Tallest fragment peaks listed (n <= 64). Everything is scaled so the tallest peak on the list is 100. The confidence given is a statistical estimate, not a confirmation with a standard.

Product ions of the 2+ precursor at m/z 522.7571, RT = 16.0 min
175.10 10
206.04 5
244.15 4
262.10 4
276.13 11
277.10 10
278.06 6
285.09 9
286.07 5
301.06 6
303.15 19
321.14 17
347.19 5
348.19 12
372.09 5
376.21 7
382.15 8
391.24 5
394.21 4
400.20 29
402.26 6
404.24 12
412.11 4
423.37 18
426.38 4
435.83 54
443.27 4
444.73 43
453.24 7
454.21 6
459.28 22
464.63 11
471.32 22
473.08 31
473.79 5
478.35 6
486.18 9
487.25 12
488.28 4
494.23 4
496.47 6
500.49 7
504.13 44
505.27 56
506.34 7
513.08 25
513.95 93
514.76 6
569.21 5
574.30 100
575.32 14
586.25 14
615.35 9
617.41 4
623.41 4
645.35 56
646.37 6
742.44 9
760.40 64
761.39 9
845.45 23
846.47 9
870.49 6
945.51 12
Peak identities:
ion	m/z
y1	175.10
b3	285.09
y2	303.15
b4-18	382.15
b4	400.20
y3	402.26
a5	443.27
y8(2+)	444.73
b5-18	453.24
y4	459.28
b5	471.32
y9(2+)	473.08
parent-18(2+)	513.95
b6-17	569.21
y5	574.30
y5 iso1	575.32
b6	586.25
y6	645.35
y6 iso1	646.37
b8	742.44
y7	760.40
y7 iso1	761.39
y9	945.51
ID: VGQDADGVQR
Match confidence: 99%
Formula: C41H69N15O17
Calculated monoisotopic mass: 1043.4996 Da
Cleavages seen: 9 of 9
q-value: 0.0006
Protein match: Multiple sugar transport system substrate-binding protein (SAMN02745229_02958, A0A1M6AGV5)
Protein positions: 142-151
Protein's organism: Butyrivibrio fibrisolvens
Neutral mass: 1043.500 Da
Residues whose order the peaks leave open: none

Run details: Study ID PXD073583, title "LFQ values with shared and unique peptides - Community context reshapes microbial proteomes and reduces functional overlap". Cell pellets sonicated, proteins separated by SDS-PAGE with in-gel digestion, or S-Trap plus basic pH reversed-phase fractionation for pairwise pellets; supernatants enriched with StrataClean beads then gel. C18 nanoLC, CID data-dependent MS/MS on LTQ Orbitrap, Velos Pro or Elite. The sample: medium: YCFA medium. The digest was prepared with trypsin. The fragmentation method was CID. Fragment m/z values are accurate only to about 0.5.